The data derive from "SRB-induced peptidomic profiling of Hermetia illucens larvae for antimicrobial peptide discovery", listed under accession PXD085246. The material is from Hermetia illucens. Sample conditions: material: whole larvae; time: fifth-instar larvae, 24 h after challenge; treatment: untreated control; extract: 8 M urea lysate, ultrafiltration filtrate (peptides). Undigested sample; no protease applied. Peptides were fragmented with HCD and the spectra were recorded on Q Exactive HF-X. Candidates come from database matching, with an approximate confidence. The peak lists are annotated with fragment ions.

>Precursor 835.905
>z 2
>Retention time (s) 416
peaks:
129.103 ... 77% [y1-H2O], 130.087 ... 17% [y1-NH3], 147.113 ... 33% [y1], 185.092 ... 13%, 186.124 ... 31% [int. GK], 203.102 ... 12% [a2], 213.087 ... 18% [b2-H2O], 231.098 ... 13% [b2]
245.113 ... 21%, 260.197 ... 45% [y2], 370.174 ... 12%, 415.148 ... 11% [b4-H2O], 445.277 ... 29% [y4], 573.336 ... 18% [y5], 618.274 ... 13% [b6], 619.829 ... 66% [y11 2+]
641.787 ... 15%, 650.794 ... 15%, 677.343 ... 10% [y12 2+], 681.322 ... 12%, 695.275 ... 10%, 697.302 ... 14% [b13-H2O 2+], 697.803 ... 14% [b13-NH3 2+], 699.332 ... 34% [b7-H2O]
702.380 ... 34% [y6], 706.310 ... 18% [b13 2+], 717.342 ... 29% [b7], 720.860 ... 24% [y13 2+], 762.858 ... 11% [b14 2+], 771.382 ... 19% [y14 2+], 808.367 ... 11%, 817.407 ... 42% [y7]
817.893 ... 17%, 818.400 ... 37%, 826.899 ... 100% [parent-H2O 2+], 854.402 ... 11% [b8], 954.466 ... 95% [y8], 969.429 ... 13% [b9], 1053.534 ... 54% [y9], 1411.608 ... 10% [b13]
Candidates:
1. ETSDGKVHDEQGQLK | 99%
Mods: none
Calculated monoisotopic mass: 1669.7907 Da
Backbone bonds with an ion: 12 of 14
Protein match: Uncharacterized protein (HERILL_LOCUS6160, A0A7R8UMF6)
Protein's organism: Hermetia illucens
Measured neutral mass: 1669.795 Da
Residues whose order the peaks leave open: G5-K6, G12-Q13